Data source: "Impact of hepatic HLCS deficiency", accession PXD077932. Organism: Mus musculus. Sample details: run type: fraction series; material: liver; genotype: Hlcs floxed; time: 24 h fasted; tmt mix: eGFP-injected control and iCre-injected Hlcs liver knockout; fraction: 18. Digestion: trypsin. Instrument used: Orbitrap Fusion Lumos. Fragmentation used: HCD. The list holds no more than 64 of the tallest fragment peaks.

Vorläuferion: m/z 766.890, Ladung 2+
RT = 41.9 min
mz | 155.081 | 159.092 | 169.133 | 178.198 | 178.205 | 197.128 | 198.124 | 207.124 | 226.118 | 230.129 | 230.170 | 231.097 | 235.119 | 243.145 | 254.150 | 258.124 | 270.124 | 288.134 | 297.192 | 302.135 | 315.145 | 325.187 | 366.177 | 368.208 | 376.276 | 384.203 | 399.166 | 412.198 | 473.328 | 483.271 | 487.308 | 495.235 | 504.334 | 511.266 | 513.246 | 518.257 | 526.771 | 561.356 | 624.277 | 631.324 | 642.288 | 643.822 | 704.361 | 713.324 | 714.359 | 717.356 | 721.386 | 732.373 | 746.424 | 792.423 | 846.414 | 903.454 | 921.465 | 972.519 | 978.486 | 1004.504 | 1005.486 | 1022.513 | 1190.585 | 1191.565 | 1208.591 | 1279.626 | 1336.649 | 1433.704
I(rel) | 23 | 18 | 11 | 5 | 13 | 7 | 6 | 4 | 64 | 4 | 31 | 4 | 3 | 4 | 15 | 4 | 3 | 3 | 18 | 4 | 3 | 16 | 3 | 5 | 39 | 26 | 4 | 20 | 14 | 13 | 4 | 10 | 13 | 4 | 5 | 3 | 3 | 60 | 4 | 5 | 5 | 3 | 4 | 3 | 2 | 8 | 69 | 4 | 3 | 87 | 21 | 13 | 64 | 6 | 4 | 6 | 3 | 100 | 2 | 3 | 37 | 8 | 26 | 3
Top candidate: VPGAWTEAC[+57.0215]GQK[+229.1629]
Match confidence: 99%
PTMs: carbamidomethylation on C9 and a TMT 6/10/11-plex tag on K12
Cleavages seen: 11 of 11
Precursor neutral mass: 1531.765 Da
Residues whose order the peaks leave open: none
Annotation:
155.081,internal PG
159.092,imm(W)
169.133,a2
197.128,b2
226.118,internal PGA
230.129,internal AW-CO
230.170,whole tag
231.097,internal TE
254.150,b3
258.124,internal AW
270.124,internal WT-H2O
288.134,internal WT
297.192,a4
302.135,internal TEA
315.145,internal GAW
325.187,b4
376.276,y1
412.198,internal PGAW
483.271,a5
487.308,y2-NH3
504.334,y2
511.266,b5
513.246,internal PGAWT
561.356,y3
642.288,internal PGAWTE
704.361,y4-NH3
717.356,y11++
721.386,y4
792.423,y5
903.454,y6-H2O
921.465,y6
1004.504,y7-H2O
1005.486,y7-NH3
1022.513,y7
1190.585,y8-H2O
1191.565,y8-NH3
1208.591,y8
1279.626,y9
1336.649,y10
1433.704,y11